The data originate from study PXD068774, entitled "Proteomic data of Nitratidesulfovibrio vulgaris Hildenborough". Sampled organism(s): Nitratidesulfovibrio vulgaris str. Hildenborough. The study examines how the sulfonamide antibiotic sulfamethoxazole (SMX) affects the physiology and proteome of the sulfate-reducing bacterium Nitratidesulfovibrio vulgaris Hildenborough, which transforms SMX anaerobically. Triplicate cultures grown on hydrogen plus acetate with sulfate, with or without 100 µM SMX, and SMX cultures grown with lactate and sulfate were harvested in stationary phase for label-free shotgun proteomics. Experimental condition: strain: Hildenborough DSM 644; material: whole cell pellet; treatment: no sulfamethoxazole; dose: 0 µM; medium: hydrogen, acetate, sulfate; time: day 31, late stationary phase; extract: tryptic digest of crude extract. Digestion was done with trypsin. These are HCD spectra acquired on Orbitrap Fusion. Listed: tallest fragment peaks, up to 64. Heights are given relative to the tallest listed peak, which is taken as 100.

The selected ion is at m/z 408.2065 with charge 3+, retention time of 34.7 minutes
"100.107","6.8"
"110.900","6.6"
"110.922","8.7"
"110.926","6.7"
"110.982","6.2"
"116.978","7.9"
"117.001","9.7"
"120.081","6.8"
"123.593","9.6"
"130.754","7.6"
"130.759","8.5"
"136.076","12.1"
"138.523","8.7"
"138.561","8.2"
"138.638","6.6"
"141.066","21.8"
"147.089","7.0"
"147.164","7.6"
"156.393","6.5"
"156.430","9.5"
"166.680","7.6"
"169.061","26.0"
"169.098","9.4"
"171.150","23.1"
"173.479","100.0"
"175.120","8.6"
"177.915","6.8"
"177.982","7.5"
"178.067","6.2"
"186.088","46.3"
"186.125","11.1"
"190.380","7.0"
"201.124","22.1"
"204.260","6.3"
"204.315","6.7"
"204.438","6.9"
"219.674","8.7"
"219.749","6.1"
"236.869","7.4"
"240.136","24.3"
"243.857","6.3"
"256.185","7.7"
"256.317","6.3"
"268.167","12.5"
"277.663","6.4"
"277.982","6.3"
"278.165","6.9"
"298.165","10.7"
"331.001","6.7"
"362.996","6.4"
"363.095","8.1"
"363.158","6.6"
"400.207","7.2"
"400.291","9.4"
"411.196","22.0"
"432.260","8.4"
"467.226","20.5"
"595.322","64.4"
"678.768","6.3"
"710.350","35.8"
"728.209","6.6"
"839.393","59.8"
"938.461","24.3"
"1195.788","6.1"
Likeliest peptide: ANVVEDYREK
Chance of being right: 0.99
Other contenders: none
Calculated mass: 1221.5990 Da | Precursor error: -1.1 ppm | Bonds covered: 6 of 9 | Protein match: Restriction endonuclease type I HsdR N-terminal domain-containing protein (DVU_2837, Q727L8) | Organism: Nitratidesulfovibrio vulgaris | Residues the ladder does not order: A1-N2, R8-K10
Peak annotations: 136.076 is immonium Y, 169.061 is b2-NH3, 186.088 is b2, 298.165 is y4^2, 411.196 is y6-H2O^2, 432.260 is y3, 595.322 is y4, 710.350 is y5, 839.393 is y6, 938.461 is y7